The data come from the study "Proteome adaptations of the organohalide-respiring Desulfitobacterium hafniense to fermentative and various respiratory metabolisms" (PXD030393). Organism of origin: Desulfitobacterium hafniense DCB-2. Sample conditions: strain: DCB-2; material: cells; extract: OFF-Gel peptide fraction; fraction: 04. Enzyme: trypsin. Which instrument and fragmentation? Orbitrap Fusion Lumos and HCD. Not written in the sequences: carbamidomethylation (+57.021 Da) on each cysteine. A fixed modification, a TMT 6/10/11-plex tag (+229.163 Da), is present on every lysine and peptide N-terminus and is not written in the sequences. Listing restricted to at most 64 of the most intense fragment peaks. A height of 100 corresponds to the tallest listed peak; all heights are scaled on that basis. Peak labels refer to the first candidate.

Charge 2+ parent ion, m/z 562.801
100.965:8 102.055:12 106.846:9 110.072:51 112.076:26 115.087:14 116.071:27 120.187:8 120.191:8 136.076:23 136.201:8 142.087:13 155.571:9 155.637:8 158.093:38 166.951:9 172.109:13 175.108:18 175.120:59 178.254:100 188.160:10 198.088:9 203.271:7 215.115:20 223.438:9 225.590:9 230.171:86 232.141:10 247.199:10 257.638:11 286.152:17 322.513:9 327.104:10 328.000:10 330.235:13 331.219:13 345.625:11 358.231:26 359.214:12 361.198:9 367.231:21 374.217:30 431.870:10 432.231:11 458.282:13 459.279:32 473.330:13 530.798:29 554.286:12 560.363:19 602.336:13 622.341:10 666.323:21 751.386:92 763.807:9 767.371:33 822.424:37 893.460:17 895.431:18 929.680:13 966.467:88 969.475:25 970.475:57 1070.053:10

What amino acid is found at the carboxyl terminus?
That is arginine (R).

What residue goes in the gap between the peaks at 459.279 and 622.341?
The distance between the peaks is 163.062, which fits the residue mass of tyrosine (Y), 163.063.

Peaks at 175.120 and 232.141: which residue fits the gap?
Taking the difference yields 57.021, in agreement with glycine (G), residue mass 57.021.

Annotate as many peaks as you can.
751.386 (b4), 230.171 (intact tag), 175.120 (y1), 158.093 (y1-NH3), 822.424 (b5), 767.371 (y7), 459.279 (b2), 374.217 (y4), 358.231 (b1), 136.076 (immonium Y), 666.323 (y6), 215.115 (y2-NH3), 286.152 (y3-NH3), 893.460 (b6), 330.235 (a1), 102.055 (immonium E), 554.286 (parent-NH3²⁺), 622.341 (b3), 232.141 (y2)

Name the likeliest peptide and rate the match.
  QTYEAAGR (prob. 0.99)

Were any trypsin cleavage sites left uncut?
No missed sites.

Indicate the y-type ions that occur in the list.
y1, y2, y4, y6 and y7.

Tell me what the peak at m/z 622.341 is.
Peak m/z 622.341 -> b3: the first 3 residues (QTY), charge 1+.

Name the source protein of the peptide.
Glutamate--tRNA ligase (gltX, Q250Q8), residues 141 to 148.